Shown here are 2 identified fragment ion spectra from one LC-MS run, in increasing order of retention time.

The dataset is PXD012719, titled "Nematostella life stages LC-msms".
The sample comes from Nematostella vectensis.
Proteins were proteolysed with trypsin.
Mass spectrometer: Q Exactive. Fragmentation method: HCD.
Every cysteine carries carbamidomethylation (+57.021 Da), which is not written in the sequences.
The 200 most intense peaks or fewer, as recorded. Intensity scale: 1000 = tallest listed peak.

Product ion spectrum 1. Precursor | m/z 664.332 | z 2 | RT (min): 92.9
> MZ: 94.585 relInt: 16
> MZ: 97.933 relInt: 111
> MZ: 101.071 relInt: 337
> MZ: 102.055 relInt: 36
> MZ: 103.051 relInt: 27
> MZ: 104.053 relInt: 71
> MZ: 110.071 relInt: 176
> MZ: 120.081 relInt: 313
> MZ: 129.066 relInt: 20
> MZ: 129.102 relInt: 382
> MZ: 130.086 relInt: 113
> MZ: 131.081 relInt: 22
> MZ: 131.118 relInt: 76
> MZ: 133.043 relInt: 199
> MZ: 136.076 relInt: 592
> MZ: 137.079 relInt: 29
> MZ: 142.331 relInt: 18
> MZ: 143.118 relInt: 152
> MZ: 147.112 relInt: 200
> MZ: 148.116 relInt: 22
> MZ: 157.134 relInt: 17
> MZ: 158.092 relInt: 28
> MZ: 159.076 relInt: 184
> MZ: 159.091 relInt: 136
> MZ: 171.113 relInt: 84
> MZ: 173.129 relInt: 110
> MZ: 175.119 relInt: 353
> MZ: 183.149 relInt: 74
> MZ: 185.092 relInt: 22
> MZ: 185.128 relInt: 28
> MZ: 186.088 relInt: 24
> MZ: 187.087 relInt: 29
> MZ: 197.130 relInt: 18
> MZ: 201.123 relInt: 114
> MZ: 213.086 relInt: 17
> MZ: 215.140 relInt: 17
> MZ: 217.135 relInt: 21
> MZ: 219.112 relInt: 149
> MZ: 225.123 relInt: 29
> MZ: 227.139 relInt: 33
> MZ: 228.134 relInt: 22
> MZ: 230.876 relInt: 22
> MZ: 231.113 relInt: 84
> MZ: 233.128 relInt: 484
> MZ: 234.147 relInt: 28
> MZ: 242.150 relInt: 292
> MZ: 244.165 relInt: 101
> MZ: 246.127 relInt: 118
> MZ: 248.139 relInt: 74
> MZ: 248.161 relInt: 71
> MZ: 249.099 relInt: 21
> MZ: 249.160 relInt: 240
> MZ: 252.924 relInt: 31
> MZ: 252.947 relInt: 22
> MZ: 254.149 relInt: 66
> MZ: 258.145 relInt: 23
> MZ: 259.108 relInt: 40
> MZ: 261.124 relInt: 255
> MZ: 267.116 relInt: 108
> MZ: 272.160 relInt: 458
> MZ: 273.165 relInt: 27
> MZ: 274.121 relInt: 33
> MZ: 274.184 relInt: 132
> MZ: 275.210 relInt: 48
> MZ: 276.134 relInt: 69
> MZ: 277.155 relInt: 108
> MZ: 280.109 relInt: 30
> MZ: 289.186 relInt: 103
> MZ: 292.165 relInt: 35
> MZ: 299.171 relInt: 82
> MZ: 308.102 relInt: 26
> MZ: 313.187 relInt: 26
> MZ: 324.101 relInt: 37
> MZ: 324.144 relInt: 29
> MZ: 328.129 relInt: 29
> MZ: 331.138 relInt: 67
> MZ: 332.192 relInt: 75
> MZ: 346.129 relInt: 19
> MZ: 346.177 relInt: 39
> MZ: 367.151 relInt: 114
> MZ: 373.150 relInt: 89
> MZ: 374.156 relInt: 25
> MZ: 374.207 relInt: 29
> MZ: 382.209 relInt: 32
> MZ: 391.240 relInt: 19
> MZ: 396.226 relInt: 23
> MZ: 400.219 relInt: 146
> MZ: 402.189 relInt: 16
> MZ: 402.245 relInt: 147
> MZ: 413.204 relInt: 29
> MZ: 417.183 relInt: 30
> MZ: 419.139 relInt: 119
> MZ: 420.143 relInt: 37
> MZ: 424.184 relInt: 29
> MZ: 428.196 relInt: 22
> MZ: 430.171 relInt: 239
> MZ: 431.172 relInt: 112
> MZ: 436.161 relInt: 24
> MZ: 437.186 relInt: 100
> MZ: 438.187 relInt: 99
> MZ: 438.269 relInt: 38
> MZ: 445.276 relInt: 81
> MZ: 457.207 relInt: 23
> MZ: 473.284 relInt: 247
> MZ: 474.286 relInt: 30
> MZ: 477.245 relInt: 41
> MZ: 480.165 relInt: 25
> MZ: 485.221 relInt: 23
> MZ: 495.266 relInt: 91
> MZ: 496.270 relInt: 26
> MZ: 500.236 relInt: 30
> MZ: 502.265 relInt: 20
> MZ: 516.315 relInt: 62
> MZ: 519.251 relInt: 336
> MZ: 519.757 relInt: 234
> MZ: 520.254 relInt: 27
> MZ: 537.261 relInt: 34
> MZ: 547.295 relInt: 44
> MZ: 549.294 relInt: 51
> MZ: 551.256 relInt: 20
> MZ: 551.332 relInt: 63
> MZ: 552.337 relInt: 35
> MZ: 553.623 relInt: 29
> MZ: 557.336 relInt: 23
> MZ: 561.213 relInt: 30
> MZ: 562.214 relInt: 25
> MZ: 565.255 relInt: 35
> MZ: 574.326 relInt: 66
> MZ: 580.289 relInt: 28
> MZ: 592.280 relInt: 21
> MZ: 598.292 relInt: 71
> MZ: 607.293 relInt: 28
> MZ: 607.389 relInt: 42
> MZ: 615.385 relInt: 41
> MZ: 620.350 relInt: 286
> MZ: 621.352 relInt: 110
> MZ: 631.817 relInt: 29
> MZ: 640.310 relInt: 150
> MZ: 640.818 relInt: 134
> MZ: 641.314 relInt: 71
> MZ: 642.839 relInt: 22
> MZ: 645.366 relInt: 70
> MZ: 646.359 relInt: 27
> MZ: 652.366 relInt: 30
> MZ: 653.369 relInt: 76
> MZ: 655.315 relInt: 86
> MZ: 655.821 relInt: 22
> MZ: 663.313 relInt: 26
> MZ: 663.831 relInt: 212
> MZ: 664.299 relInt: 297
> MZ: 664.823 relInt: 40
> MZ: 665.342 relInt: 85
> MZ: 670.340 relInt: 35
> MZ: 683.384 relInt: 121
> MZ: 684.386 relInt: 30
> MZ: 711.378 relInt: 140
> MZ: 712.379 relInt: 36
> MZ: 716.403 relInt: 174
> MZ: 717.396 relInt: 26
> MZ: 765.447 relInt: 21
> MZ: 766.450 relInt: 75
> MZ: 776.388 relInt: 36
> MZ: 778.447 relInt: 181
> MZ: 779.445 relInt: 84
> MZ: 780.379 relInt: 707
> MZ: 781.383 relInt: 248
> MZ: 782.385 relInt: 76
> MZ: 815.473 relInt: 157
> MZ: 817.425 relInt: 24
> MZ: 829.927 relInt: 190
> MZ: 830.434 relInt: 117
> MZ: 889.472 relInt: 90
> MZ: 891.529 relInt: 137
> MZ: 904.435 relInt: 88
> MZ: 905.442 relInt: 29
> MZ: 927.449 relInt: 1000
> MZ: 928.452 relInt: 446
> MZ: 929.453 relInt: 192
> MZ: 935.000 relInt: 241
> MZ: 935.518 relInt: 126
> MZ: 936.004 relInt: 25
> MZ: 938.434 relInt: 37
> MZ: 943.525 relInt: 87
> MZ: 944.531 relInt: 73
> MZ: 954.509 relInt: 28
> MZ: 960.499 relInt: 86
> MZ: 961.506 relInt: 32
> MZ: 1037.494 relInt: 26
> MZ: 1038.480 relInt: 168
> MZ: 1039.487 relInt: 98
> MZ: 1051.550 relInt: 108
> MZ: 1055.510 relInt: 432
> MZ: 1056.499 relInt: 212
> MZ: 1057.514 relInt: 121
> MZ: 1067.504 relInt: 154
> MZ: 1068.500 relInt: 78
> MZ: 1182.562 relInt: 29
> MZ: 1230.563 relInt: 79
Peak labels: y1 (175.119), y2 (274.184), y3 (402.245), y4 (473.284), y5 (620.350), y6 (780.379), y7 (927.449), y8 (1055.510), b2 (159.076), b3 (272.160), b4 (400.219), y1-NH3 (158.092), y8-NH3 (1038.480), b3-H2O (254.149), b4-H2O (382.209), a2 (131.081), a3 (244.165), prec-NH3++ (655.315), prec++ (663.831), internal-GIQ (299.171), immonium Q (101.071), immonium F (120.081), immonium C(cam) (133.043), b3 M+1 (273.165), y4 M+1 (474.286), y5 M+1 (621.352), prec-NH3++ M+1 (655.821), y6 M+1 (781.383), y6 M+2 (782.385), y7 M+1 (928.452), y7 M+2 (929.453), y8-NH3 M+1 (1039.487)
Proposed peptide: TGIQFCFAQVR via the M+1 peak, 90%
Monoisotopic mass: 1325.6550 Da | Backbone bonds with an ion: 9 of 10 | Protein: Peptidase M16 C-terminal domain-containing protein (NEMVEDRAFT_v1g246739, A7SQB7) | Species: Nematostella vectensis | Stretches of unproven order: T1-G2

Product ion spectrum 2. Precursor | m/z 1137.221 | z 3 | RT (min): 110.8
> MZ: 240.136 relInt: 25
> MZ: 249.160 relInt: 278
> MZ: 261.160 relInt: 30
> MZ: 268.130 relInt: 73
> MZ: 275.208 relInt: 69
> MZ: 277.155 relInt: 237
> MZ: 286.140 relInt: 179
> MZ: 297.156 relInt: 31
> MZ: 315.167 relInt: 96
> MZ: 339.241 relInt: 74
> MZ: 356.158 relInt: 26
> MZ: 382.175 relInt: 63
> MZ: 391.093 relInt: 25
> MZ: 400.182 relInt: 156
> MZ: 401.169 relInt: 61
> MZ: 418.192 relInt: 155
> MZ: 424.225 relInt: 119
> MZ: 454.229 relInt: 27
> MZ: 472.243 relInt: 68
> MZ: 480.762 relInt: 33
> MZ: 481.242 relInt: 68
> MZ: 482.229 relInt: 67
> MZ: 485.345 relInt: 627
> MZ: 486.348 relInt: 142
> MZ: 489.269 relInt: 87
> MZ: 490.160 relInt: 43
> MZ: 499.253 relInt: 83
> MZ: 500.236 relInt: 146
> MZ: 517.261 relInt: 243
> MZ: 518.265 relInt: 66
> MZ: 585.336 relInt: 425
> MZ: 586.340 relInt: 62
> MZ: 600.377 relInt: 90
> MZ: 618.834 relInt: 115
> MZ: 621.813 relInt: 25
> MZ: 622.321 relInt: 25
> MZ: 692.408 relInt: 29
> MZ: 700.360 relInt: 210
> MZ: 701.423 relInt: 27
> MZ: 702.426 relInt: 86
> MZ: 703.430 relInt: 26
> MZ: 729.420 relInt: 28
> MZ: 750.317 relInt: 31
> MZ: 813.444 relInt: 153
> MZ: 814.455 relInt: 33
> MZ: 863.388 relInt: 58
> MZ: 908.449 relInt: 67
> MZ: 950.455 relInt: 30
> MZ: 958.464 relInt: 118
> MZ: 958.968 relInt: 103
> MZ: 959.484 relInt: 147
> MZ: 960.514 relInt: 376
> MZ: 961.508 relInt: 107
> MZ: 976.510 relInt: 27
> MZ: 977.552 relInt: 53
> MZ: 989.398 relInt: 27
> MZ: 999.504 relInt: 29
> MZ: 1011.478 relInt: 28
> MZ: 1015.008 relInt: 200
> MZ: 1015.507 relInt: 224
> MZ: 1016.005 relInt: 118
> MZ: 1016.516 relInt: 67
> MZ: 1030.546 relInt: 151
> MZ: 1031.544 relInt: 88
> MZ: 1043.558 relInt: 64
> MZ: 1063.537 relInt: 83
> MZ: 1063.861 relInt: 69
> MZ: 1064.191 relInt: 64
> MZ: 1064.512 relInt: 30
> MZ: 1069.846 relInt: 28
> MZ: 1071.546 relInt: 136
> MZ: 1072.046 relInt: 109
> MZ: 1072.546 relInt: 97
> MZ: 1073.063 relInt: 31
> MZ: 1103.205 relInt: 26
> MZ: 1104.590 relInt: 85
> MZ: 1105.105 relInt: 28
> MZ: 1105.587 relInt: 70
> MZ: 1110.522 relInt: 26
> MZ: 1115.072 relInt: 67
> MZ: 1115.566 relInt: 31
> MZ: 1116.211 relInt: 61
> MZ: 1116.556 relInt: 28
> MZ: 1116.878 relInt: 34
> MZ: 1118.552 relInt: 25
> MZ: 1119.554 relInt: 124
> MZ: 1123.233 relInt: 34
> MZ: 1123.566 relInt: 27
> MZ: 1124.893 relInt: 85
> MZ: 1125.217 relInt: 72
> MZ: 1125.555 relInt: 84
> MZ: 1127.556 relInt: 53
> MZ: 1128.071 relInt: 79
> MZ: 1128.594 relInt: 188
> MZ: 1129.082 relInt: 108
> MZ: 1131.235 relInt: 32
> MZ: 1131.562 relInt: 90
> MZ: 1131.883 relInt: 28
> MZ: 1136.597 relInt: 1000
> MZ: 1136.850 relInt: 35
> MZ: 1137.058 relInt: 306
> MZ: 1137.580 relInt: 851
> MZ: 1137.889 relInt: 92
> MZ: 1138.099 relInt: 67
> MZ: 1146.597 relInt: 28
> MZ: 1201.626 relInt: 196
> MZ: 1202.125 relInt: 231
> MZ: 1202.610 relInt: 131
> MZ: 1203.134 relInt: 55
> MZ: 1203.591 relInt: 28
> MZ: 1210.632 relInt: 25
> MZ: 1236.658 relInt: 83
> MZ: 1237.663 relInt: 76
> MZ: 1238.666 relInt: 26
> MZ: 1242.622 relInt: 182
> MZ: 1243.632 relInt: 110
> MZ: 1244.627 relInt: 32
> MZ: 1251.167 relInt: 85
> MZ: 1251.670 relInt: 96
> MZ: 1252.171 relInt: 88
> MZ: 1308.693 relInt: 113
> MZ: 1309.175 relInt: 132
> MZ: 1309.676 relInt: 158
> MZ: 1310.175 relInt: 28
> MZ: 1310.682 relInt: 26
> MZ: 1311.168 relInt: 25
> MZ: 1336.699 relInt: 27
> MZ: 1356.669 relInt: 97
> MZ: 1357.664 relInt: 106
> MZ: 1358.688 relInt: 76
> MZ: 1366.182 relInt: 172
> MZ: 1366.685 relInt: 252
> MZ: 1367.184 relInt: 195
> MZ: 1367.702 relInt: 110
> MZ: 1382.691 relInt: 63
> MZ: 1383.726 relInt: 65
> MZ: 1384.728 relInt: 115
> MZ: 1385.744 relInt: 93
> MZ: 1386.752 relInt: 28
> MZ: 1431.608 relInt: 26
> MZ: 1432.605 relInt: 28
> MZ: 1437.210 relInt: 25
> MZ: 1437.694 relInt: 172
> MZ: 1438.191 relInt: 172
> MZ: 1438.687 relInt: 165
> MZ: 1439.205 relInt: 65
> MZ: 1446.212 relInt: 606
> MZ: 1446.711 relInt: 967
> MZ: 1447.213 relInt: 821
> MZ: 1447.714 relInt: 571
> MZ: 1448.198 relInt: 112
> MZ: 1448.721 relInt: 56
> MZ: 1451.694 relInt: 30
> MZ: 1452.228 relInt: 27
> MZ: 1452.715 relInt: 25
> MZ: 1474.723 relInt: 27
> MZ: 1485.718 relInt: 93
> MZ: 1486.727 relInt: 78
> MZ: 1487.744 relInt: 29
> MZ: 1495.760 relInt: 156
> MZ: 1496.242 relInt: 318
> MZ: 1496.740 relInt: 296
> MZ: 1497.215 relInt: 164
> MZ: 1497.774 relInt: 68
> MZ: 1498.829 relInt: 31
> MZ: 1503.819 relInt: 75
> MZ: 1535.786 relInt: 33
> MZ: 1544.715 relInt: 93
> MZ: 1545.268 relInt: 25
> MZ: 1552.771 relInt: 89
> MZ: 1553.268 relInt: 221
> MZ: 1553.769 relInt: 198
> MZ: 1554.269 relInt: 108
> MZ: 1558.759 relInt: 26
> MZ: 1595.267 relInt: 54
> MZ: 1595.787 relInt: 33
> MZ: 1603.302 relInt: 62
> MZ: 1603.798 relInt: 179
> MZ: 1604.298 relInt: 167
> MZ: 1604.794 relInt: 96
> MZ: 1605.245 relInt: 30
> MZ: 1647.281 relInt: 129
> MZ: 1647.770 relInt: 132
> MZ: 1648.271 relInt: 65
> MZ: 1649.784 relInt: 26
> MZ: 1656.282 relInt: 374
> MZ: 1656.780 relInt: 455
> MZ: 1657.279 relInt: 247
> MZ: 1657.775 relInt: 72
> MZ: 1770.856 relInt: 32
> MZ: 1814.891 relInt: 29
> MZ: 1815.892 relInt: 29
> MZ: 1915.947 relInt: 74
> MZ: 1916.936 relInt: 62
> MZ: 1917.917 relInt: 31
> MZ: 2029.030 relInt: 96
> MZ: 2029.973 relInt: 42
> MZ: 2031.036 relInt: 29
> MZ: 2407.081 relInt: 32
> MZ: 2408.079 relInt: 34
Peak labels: y2 (275.208), y4 (485.345), y5 (600.377), y6 (729.420), y9 (1030.546), y11 (1242.622), y11++ (621.813), y12 (1356.669), y13 (1485.718), y16 (1814.891), y17 (1915.947), y17++ (958.464), y18 (2029.030), y18++ (1015.008), y19++ (1071.546), y21++ (1201.626), y22++ (1251.167), y23++ (1308.693), y24++ (1366.182), y25++ (1446.212), y26++ (1495.760), y27++ (1552.771), y28++ (1603.302), b4 (418.192), b5 (517.261), y10-H2O (1127.556), y24-NH3++ (1357.664), y25-H2O++ (1437.210), y25-NH3++ (1437.694), b3-H2O (286.140), b4-H2O (400.182), b4-NH3 (401.169), b5-H2O (499.253), b5-NH3 (500.236), b9-NH3 (989.398), b13-H2O (1474.723), a5 (489.269), internal-FL (261.160), internal-TNV-H2O (297.156), internal-TNV (315.167), internal-PLK (339.241), internal-CDD (391.093), internal-VCDD (490.160), y4 M+1 (486.348), b5 M+1 (518.265), y17++ M+1 (958.968), y18++ M+1 (1015.507), y18++ M+2 (1016.005), y9 M+1 (1031.544), y19++ M+1 (1072.046), y19++ M+2 (1072.546), y21++ M+1 (1202.125), y11 M+1 (1243.632), y11 M+2 (1244.627), y22++ M+1 (1251.670), y22++ M+2 (1252.171), y24++ M+1 (1366.685), y24++ M+2 (1367.184), y25-NH3++ M+1 (1438.191), y25-NH3++ M+2 (1438.687), y25++ M+1 (1446.711), y25++ M+2 (1447.213), y25++ M+3 (1447.714), y13 M+1 (1486.727), y27++ M+1 (1553.268), y27++ M+2 (1553.769), y27++ M+3 (1554.269), y28++ M+1 (1603.798), y28++ M+2 (1604.298), y28++ M+3 (1604.794), y16 M+1 (1815.892), y17 M+1 (1916.936)
Proposed peptide: TTTNVCDDVFLILTSNKENPDATEEDPLKK via the M+2 peak, 99%
Monoisotopic mass: 3406.6450 Da | Backbone bonds with an ion: 20 of 29 | Stretches of unproven order: F10-L11, S15-K17, P20-D21, A22-E24, P27-L28